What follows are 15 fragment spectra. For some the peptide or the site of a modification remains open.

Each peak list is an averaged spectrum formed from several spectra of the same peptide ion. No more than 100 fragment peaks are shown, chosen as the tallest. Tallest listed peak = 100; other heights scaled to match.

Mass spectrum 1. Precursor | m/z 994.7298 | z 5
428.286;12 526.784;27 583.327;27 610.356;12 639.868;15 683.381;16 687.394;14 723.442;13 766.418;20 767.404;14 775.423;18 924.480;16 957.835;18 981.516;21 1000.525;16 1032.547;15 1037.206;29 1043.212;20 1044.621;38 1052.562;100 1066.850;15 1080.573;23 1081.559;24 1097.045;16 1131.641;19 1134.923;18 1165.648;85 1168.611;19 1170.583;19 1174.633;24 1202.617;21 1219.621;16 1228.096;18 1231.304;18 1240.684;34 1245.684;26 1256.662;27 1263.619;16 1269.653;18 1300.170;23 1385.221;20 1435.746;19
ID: VLDDPKVDVAIISTTYIQQTGLSPVHDSVFIEDKNSPYVNILVAR (prob. 0.90)
Elemental formula: C224H358N56O71
Matched intensity: 67%
Backbone bonds with an ion: 18 of 44
Fragment assignments: y9 at 1044.62; y10 at 1131.64; y11 at 1245.68; y12++ at 687.39; y18++ at 1032.55; y22++ at 1256.66; y23++ at 1300.17; y25++ at 1385.22; y26++ at 1435.75; y30+++ at 1134.92; y31+++ at 1168.61; y33+++ at 1231.30; b7 at 767.40; b9 at 981.52; b10 at 1052.56; b10++ at 526.78; b11 at 1165.65; b11++ at 583.33; b12++ at 639.87; b13++ at 683.38; b30+++ at 1080.57; y19-NH3++ at 1081.56; b15-H2O++ at 775.42; b24-NH3++ at 1269.65; int(PKVDVA) at 610.36

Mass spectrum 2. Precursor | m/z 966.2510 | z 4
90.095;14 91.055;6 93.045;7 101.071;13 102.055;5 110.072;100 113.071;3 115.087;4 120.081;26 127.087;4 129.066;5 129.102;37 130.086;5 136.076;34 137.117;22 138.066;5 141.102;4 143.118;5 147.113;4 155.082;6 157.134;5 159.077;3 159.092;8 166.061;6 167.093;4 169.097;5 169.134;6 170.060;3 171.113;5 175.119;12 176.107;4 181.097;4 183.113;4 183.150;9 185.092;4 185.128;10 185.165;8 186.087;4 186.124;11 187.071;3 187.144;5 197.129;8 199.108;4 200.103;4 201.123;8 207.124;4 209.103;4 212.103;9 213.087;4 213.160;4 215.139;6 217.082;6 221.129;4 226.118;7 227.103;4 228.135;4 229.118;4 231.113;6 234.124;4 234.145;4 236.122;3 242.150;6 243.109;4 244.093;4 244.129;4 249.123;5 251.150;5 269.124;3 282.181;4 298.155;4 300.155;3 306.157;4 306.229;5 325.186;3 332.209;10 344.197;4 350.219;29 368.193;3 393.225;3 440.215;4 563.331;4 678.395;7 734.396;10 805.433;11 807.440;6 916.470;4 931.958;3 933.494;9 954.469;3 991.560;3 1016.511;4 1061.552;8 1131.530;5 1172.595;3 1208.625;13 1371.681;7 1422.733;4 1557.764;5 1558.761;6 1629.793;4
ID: VLHPLPRVDEIATDVDKTPHAWYFQQAGNGIFAR (prob. 0.90)
Elemental formula: C177H265N49O49
Matched intensity: 54%
Backbone bonds with an ion: 13 of 33
Fragment assignments: y1 at 175.12; y3 at 393.23; y5 at 563.33; y7 at 734.40; y8 at 805.43; y9 at 933.49; y10 at 1061.55; y11 at 1208.63; y12 at 1371.68; y13 at 1557.76; y16++ at 931.96; b2 at 213.16; b3 at 350.22; y9-NH3 at 916.47; b3-H2O at 332.21; a2 at 185.17; int(AG) at 129.07; int(GI-CO) at 143.12; int(IA-CO) at 157.13; int(GI) at 171.11; int(TP-H2O) at 181.10; int(IA) at 185.13; int(TP) at 199.11; int(QA) at 200.10; int(HA) at 209.10; int(TD) at 217.08; int(AGN) at 243.11; int(DK) at 244.13; int(LH) at 251.15; int(PHA) at 306.16; int(PLPRVD) at 678.40; imm(Q) at 101.07; imm(E) at 102.06; imm(H) at 110.07; imm(F) at 120.08; imm(Y) at 136.08; imm(W) at 159.09; y13 M+1 at 1558.76

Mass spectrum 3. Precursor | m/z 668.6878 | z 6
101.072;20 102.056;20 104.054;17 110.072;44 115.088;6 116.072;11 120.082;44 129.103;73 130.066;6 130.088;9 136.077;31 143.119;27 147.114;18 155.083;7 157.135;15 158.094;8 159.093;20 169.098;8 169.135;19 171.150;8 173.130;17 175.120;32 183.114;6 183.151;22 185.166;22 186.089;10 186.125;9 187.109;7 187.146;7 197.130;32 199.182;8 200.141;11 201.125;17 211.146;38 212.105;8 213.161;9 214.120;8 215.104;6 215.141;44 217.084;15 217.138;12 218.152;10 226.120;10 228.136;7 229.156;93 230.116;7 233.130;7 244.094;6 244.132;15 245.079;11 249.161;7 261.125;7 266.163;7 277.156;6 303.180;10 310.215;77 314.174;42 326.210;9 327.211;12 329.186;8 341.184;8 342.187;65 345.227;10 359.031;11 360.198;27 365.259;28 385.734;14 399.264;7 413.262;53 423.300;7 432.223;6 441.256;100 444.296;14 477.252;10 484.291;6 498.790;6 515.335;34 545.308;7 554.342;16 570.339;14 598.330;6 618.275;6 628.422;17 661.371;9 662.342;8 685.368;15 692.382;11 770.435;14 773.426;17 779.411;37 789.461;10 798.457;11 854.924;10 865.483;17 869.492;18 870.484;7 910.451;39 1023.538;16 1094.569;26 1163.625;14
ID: VGGRVESLAVDEGDAIKAGQVLGELDHKPYEIALMQAK (prob. 0.90)
Elemental formula: C175H288N48O57S
Matched intensity: 21%
Backbone bonds with an ion: 10 of 37
Fragment assignments: y1 at 147.11; y2 at 218.15; y4 at 477.25; y6 at 661.37; y10 at 1163.63; b3 at 214.12; b6 at 598.33; b7 at 685.37; b8 at 798.46; b9 at 869.49; y1-NH3 at 130.09; y2-H2O at 200.14; y2-NH3 at 201.13; y3-NH3 at 329.19; a2 at 129.10; a3 at 186.13; a6 at 570.34; imm(Q) at 101.07; imm(E) at 102.06; imm(M) at 104.05; imm(H) at 110.07; imm(Y) at 136.08; b9 M+1 at 870.48

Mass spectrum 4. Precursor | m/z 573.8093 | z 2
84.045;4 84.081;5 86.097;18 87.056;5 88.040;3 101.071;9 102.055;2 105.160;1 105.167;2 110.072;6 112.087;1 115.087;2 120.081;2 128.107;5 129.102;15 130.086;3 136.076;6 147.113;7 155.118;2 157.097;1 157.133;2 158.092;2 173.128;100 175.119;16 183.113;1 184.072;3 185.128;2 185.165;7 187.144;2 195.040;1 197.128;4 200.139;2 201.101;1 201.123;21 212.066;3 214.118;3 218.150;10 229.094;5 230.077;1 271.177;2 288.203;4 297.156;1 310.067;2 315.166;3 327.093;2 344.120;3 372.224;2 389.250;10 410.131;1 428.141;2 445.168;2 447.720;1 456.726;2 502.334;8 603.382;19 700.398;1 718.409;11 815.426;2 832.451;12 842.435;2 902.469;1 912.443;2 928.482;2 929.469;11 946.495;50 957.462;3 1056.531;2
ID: TVNNDTLTIR (prob. 0.99)
Elemental formula: C47H83N15O18
Matched intensity: 71%
Backbone bonds with an ion: 8 of 9
Fragment assignments: y1 at 175.12; y2 at 288.20; y3 at 389.25; y4 at 502.33; y5 at 603.38; y6 at 718.41; y7 at 832.45; y8 at 946.50; b2 at 201.12; b3 at 315.17; y1-NH3 at 158.09; y2-NH3 at 271.18; y3-NH3 at 372.22; y6-H2O at 700.40; y7-NH3 at 815.43; y8-H2O at 928.48; y8-NH3 at 929.47; b2-H2O at 183.11; b3-H2O at 297.16; a2 at 173.13; int(NN-CO) at 201.10; int(VN) at 214.12; int(NN) at 229.09; int(ND) at 230.08; int(NND) at 344.12; int(NNDT) at 445.17; imm(L/I) at 86.10; imm(N) at 87.06; imm(D) at 88.04; imm(R-NH3) at 112.09

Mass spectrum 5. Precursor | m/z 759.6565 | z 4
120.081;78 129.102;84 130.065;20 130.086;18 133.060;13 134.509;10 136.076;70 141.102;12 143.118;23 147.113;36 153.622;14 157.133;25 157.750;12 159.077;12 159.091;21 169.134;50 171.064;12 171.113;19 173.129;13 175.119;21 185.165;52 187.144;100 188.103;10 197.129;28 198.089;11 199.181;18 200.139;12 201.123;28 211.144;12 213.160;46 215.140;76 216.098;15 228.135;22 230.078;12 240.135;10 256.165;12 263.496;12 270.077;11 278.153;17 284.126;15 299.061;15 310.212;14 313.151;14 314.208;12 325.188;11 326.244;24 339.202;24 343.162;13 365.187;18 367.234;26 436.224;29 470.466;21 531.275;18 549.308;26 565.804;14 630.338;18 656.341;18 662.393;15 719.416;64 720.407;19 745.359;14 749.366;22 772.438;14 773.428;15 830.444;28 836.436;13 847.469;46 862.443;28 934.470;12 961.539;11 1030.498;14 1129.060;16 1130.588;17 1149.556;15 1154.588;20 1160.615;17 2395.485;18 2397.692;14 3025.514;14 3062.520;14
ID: VLLLDN[+0.9840]LSDYIKPGM[+15.9949]SVEAIQGIIASMK (prob. 0.90)
Elemental formula: C135H227N31O43S2
Matched intensity: 33%
Backbone bonds with an ion: 11 of 27
Fragment assignments: y1 at 147.11; y2 at 278.15; y3 at 365.19; y4 at 436.22; y5 at 549.31; y6 at 662.39; y7 at 719.42; y8 at 847.47; y11 at 1160.62; b2 at 213.16; b3 at 326.24; y1-H2O at 129.10; y1-NH3 at 130.09; y8-NH3 at 830.44; b15-H2O++ at 836.44; a2 at 185.17; imm(Y) at 136.08; y7 M+1 at 720.41

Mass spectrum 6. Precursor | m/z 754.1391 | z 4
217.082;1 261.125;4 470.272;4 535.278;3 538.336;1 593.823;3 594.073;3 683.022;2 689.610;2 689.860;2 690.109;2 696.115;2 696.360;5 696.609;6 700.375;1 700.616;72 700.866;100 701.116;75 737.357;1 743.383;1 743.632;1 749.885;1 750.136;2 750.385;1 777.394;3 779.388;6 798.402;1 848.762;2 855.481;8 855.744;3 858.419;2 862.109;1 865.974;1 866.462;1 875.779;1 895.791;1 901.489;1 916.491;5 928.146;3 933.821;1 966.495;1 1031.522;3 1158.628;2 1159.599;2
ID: VDPTNDRLSALVEIYRMMRPGEPPTR (prob. 0.60)
Fragment assignments: y4 at 470.27; y15++ at 916.49; y23+++ at 901.49; y24+++ at 933.82; b7 at 798.40; b10++ at 535.28; b22+++ at 848.76; y12-NH3++ at 737.36; y14-NH3++ at 858.42; parent-NH3++++ at 749.89; parent-NH3++++ M+1 at 750.14; parent-NH3++++ M+2 at 750.39

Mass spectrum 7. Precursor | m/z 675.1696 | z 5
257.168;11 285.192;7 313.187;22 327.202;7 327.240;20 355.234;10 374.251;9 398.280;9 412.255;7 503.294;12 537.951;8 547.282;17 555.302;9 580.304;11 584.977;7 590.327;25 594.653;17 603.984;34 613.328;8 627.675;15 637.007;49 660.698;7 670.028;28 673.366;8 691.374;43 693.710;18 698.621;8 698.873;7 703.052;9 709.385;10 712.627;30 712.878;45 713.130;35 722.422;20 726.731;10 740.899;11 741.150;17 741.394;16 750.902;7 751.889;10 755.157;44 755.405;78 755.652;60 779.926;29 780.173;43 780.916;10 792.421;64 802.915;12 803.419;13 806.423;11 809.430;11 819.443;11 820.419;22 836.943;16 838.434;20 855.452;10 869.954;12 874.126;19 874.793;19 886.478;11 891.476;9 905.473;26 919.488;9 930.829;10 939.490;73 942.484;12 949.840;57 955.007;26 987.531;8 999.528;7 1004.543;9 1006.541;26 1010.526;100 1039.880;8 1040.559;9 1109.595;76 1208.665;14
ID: VGVVGIGGLGHMGIKLAHAMGAHVVAFTTSEAKR (prob. 0.99)
Elemental formula: C149H247N45O40S2
Matched intensity: 42%
Backbone bonds with an ion: 19 of 33
Fragment assignments: y3 at 374.25; y4 at 503.29; y5 at 590.33; y6 at 691.37; y7 at 792.42; y8 at 939.49; y9 at 1010.53; y10 at 1109.60; y10++ at 555.30; y11 at 1208.67; y12++ at 673.37; y15++ at 802.92; y16++ at 838.43; y18++ at 942.48; y23+++ at 809.43; y25+++ at 874.13; y27+++ at 930.83; y28+++ at 949.84; y29+++ at 987.53; y30+++ at 1006.54; b4 at 355.23; b5 at 412.26; a4 at 327.24; int(GVVG) at 313.19; int(VGIG) at 327.20; y15++ M+1 at 803.42

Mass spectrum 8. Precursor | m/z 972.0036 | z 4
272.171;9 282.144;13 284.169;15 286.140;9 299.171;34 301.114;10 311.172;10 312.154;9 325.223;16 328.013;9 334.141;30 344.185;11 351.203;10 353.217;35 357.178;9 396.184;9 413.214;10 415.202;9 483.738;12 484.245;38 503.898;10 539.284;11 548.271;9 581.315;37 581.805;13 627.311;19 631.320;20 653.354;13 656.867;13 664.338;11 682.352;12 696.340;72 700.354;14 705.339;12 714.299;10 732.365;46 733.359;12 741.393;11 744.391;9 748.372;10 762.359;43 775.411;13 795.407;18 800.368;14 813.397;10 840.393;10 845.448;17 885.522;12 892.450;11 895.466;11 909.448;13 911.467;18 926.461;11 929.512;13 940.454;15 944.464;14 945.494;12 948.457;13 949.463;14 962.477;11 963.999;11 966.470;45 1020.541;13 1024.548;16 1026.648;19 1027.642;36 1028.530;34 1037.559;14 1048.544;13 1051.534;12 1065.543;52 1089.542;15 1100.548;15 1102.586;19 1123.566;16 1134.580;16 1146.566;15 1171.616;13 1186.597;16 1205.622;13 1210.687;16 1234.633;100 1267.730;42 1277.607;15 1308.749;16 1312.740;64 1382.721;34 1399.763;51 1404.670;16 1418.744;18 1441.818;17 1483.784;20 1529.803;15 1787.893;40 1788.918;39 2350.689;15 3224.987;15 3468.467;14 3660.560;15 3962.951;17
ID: VPVPPGC[+57.0215]LIDVNGVPTTNPAVMQESPLGSLLTFAEHK (prob. 0.90)
Elemental formula: C173H278N44O53S2
Matched intensity: 31%
Backbone bonds with an ion: 12 of 36
Fragment assignments: y2 at 284.17; y3 at 413.21; y4 at 484.25; y5 at 631.32; y6 at 732.37; y7 at 845.45; y10 at 1102.59; y12 at 1312.74; y12++ at 656.87; y13 at 1399.76; y16 at 1787.89; y23++ at 1234.63; b10 at 1048.54; y3-NH3 at 396.18; y9-NH3 at 1028.53; y13-NH3 at 1382.72; a10 at 1020.54; int(VPPG) at 351.20; y6 M+1 at 733.36; y16 M+1 at 1788.92

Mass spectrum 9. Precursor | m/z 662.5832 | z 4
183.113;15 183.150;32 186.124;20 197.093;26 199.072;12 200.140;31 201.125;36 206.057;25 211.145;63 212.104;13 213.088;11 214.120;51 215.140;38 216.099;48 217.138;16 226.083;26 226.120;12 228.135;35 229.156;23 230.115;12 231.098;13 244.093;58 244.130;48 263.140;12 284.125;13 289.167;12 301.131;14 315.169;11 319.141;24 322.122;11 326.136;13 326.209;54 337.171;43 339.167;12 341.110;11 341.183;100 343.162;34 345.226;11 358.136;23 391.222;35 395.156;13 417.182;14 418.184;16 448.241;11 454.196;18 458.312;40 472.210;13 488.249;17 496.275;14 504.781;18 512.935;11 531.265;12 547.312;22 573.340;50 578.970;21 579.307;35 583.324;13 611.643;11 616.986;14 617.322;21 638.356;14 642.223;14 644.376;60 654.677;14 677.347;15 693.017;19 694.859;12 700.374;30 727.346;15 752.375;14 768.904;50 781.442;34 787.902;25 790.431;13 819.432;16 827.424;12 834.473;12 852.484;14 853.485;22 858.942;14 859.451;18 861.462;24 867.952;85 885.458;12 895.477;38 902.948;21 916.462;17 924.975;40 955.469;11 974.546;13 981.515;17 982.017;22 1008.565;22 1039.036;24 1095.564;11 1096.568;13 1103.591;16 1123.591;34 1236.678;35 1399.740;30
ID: VNEN[+0.9840]LDINPTHYLDINHADIVAR (prob. 0.98)
Elemental formula: C115H179N33O39
Matched intensity: 55%
Backbone bonds with an ion: 19 of 22
Fragment assignments: y3 at 345.23; y4 at 458.31; y5 at 573.34; y6 at 644.38; y7 at 781.44; y7++ at 391.22; y8 at 895.48; y8++ at 448.24; y9 at 1008.57; y9++ at 504.78; y10 at 1123.59; y11 at 1236.68; y12 at 1399.74; y12++ at 700.37; y13++ at 768.90; y13+++ at 512.94; y14++ at 819.43; y15++ at 867.95; y15+++ at 578.97; y16++ at 924.98; y16+++ at 616.99; y17++ at 981.52; y17+++ at 654.68; y18++ at 1039.04; y18+++ at 693.02; y19++ at 1095.56; b2 at 214.12; b3 at 343.16; y9-NH3++ at 496.28; y15-H2O++ at 858.94; y15-NH3++ at 859.45; y16-NH3++ at 916.46; b2-NH3 at 197.09; b3-NH3 at 326.14; a2 at 186.12; a3 at 315.17; int(IN-CO) at 200.14; int(NP) at 212.10; int(NE-CO) at 216.10; int(NE-H2O) at 226.08; int(IN) at 228.14; int(NE) at 244.09; int(HY) at 301.13; int(NEN[+0.9840]L) at 472.21; int(PTHYLD) at 727.35; y15+++ M+1 at 579.31; y16+++ M+1 at 617.32; y17++ M+1 at 982.02

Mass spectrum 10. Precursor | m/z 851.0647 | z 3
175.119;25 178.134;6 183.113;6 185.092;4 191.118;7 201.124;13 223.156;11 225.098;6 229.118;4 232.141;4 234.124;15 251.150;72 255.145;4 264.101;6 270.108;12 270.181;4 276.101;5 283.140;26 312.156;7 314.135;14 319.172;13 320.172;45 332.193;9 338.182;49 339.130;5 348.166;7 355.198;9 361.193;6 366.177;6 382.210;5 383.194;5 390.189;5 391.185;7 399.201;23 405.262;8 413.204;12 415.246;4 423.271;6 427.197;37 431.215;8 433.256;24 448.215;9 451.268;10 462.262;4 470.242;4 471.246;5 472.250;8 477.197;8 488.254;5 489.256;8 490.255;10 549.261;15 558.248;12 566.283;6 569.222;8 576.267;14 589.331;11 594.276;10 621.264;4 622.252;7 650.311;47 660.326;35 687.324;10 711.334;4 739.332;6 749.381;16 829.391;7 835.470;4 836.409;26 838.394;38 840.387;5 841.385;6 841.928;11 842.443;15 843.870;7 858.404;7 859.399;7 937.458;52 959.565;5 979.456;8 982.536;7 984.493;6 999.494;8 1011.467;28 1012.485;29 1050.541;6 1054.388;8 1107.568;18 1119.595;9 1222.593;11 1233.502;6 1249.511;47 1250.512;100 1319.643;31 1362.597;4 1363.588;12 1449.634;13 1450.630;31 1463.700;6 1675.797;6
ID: VTETYPANPN[+0.9840]GSPN[+0.9840]GITSVTTESGR (prob. 0.98)
Elemental formula: C106H167N29O44
Matched intensity: 36%
Backbone bonds with an ion: 18 of 24
Fragment assignments: y1 at 175.12; y2 at 232.14; y3 at 319.17; y4 at 448.22; y5 at 549.26; y6 at 650.31; y7 at 749.38; y8 at 836.41; y9 at 937.46; y10 at 1050.54; y11 at 1107.57; y12 at 1222.59; y13 at 1319.64; y13++ at 660.33; y15 at 1463.70; y17++ at 838.39; y20++ at 979.46; b2 at 201.12; b4 at 431.22; b5 at 594.28; y17-H2O++ at 829.39; b2-H2O at 183.11; b3-H2O at 312.16; b4-H2O at 413.20; b5-H2O at 576.27; b8-H2O at 858.40; a5 at 566.28; int(PN[+0.9840]G) at 270.11; int(PAN) at 283.14; int(PN[+0.9840]GI) at 383.19; int(PN[+0.9840]GSPN[+0.9840]) at 569.22; b8-H2O M+1 at 859.40

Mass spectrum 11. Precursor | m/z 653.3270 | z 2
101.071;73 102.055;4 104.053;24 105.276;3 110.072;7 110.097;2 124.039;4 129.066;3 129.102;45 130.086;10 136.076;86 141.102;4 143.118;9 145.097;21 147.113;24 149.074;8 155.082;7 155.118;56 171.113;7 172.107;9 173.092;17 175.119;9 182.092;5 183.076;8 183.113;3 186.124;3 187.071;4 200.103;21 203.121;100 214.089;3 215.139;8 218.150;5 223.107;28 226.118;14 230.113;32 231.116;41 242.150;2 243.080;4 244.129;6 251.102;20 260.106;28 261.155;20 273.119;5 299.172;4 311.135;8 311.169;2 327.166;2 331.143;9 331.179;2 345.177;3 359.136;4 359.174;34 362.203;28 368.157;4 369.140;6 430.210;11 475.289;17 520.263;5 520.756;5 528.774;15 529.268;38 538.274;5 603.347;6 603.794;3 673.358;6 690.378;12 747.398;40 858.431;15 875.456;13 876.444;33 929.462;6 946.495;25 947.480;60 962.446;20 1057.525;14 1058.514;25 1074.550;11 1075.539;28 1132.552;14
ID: VMQAQ[+0.9840]GSQLTNK (prob. 0.99)
Elemental formula: C53H92N16O20S
Matched intensity: 62%
Backbone bonds with an ion: 11 of 11
Fragment assignments: y1 at 147.11; y2 at 261.16; y3 at 362.20; y4 at 475.29; y5 at 603.35; y6 at 690.38; y7 at 747.40; y8 at 876.44; y9 at 947.48; y10 at 1075.54; y10++ at 538.27; y11++ at 603.79; b2 at 231.12; b3 at 359.17; b4 at 430.21; y1-H2O at 129.10; y1-NH3 at 130.09; y2-NH3 at 244.13; y3-NH3 at 345.18; y6-NH3 at 673.36; y8-H2O at 858.43; y9-H2O at 929.46; y10-H2O at 1057.53; y10-NH3 at 1058.51; y10-H2O++ at 529.27; a2 at 203.12; a3 at 331.18; int(QA-CO) at 172.11; int(Q[+0.9840]G) at 187.07; int(QA) at 200.10; int(LT) at 215.14; int(QL) at 242.15; int(MQ) at 260.11; int(GSQ) at 273.12; int(MQA) at 331.14; imm(Q) at 101.07; imm(M) at 104.05

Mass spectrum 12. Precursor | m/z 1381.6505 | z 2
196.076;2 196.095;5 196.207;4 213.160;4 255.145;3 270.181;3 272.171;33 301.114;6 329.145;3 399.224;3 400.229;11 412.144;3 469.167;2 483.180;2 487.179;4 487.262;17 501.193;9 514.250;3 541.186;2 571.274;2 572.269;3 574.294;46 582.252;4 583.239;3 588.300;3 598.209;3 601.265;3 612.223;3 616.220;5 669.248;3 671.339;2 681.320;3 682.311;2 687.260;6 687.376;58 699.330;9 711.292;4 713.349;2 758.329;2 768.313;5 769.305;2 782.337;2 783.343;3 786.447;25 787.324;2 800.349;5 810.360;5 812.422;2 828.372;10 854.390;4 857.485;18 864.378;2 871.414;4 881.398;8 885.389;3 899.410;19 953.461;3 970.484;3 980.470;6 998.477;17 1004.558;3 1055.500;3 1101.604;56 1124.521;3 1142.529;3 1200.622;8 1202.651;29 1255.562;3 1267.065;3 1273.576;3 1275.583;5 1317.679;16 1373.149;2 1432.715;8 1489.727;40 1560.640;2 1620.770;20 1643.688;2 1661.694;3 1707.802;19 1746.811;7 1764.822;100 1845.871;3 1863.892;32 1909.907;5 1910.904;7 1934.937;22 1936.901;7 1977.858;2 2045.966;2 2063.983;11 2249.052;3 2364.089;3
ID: VLGEN[+0.9840]GQEAVGSMGDDTPFAVLSSQPR (prob. 0.99)
Elemental formula: C116H184N32O44S
Matched intensity: 84%
Backbone bonds with an ion: 24 of 26
Fragment assignments: y2 at 272.17; y3 at 400.23; y4 at 487.26; y5 at 574.29; y6 at 687.38; y7 at 786.45; y8 at 857.49; y9 at 1004.56; y10 at 1101.60; y11 at 1202.65; y12 at 1317.68; y13 at 1432.72; y14 at 1489.73; y15 at 1620.77; y16 at 1707.80; y17 at 1764.82; y18 at 1863.89; y19 at 1934.94; y20 at 2063.98; y22 at 2249.05; y23 at 2364.09; y25++ at 1275.58; b2 at 213.16; b3 at 270.18; b4 at 399.22; b5 at 514.25; b6 at 571.27; b7 at 699.33; b8 at 828.37; b9 at 899.41; b10 at 998.48; b11 at 1055.50; b12 at 1142.53; b13 at 1273.58; b16 at 1560.64; b17 at 1661.69; y2-NH3 at 255.15; y17-H2O at 1746.81; y18-H2O at 1845.87; y20-H2O at 2045.97; y25-NH3++ at 1267.07; b7-H2O at 681.32; b7-NH3 at 682.31; b8-H2O at 810.36; b9-H2O at 881.40; b10-H2O at 980.47; b12-H2O at 1124.52; b13-H2O at 1255.56; b17-H2O at 1643.69; a7 at 671.34; a9 at 871.41; a10 at 970.48; parent-NH3++ at 1373.15; int(N[+0.9840]GQ) at 301.11; int(QEA) at 329.15

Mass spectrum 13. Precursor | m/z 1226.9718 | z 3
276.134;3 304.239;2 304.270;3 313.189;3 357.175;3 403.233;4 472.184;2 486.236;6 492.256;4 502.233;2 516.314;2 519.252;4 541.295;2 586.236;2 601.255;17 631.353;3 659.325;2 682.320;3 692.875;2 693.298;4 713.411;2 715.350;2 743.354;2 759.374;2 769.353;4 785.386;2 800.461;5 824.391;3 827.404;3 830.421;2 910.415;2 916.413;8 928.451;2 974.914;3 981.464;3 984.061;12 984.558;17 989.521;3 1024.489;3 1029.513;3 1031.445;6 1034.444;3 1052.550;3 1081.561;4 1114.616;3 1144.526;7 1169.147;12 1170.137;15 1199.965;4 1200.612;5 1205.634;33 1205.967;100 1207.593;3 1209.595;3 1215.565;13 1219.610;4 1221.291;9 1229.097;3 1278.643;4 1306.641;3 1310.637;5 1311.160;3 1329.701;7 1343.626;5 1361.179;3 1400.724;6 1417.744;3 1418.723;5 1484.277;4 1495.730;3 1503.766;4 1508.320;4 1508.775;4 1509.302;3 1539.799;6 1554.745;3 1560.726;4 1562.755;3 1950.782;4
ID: VRDDDIPGLVM[+15.9949]DGVVDLGIIGENVLEEELLNRR (prob. 0.90)
Elemental formula: C157H264N44O55S
Matched intensity: 49%
Backbone bonds with an ion: 8 of 32
Fragment assignments: y6 at 800.46; y11++ at 692.88; y17++ at 984.06; y21++ at 1169.15; y28++ at 1539.80; b4 at 486.24; b5 at 601.26; b9 at 981.46; b25++ at 1311.16; y4-NH3 at 541.30; y12-H2O at 1495.73; b11-H2O at 1209.60; b19-H2O++ at 989.52; parent-CH4SO+++ at 1205.63; parent-NH3+++ at 1221.29; y17++ M+1 at 984.56; parent-CH4SO+++ M+1 at 1205.97

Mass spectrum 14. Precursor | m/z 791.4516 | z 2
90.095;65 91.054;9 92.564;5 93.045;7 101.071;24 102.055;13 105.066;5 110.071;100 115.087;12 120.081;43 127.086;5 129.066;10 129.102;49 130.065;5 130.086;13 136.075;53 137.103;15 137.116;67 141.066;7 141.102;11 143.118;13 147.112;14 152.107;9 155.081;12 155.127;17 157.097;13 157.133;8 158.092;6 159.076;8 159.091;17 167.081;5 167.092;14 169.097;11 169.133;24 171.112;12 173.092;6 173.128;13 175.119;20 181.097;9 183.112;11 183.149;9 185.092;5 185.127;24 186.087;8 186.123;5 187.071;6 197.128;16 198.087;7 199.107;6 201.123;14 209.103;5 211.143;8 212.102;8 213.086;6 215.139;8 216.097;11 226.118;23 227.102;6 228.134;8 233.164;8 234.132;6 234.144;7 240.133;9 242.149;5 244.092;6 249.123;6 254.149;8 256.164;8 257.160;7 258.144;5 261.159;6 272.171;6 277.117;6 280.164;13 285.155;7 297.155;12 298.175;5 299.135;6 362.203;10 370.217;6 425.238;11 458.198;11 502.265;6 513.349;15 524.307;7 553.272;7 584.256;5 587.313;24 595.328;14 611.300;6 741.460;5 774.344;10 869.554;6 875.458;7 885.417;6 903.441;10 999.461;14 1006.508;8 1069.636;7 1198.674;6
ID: VAGGVEAEKLDKLPR (prob. 0.90)
Elemental formula: C69H120N20O22
Matched intensity: 10%
Backbone bonds with an ion: 10 of 14
Fragment assignments: y1 at 175.12; y2 at 272.17; y4 at 513.35; y6 at 741.46; y7 at 869.55; y9 at 1069.64; y10 at 1198.67; b2 at 171.11; b3 at 228.13; b4 at 285.16; y1-NH3 at 158.09; a2 at 143.12; a4 at 257.16; imm(E) at 102.06

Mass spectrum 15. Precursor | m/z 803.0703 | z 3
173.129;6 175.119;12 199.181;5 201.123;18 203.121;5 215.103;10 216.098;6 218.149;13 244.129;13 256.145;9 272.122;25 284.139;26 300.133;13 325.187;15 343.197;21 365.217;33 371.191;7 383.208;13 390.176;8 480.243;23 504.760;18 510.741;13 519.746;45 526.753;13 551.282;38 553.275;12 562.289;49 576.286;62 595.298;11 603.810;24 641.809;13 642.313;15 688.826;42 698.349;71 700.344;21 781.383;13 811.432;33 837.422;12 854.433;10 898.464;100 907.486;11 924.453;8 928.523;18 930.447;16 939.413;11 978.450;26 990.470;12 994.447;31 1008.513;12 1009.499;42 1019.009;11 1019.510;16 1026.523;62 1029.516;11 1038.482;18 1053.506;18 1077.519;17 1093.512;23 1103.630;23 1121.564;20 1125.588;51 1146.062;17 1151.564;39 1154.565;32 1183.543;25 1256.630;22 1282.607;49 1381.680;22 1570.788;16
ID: VN[+0.9840]GVSELHSNLMVQSLFADFAK (prob. 0.99)
Elemental formula: C107H167N27O34S
Matched intensity: 64%
Backbone bonds with an ion: 17 of 21
Fragment assignments: y2 at 218.15; y3 at 365.22; y4 at 480.24; y5 at 551.28; y6 at 698.35; y7 at 811.43; y8 at 898.46; y9 at 1026.52; y10 at 1125.59; y11 at 1256.63; y14 at 1570.79; y15++ at 854.43; y18++ at 1019.01; y21++ at 1154.57; b2 at 215.10; b3 at 272.12; b4 at 371.19; b7 at 700.34; b10 at 1038.48; b10++ at 519.75; b11 at 1151.56; b11++ at 576.29; b12 at 1282.61; b12++ at 641.81; b13 at 1381.68; y2-NH3 at 201.12; y9-H2O at 1008.51; y9-NH3 at 1009.50; y9-H2O++ at 504.76; y21-NH3++ at 1146.06; b10-H2O++ at 510.74; a3 at 244.13; a4 at 343.20; int(QS) at 216.10; b12++ M+1 at 642.31; y18++ M+1 at 1019.51

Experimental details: The biological material was derived from Escherichia coli. Precursors were fragmented using HCD.